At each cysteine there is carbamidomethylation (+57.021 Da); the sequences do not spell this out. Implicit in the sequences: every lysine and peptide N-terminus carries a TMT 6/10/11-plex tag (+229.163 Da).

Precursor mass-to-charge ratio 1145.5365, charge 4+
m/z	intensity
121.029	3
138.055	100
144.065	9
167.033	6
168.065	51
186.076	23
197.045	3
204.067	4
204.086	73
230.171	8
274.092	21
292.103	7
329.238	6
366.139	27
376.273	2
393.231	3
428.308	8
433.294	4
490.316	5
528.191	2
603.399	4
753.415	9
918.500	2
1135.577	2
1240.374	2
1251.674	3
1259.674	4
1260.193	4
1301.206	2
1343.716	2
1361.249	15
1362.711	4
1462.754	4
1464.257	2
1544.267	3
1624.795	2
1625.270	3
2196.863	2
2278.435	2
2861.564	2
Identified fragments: -
Ranked matches: unidentified

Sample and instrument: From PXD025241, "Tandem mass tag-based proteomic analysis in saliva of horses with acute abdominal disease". Sampled organism(s): Equus caballus. Sample details: material: saliva; mixed conditions: acute abdominal disease and healthy horses with pooled internal standard. Proteins were subjected to digestion with trypsin. The instrument used was Q Exactive Plus.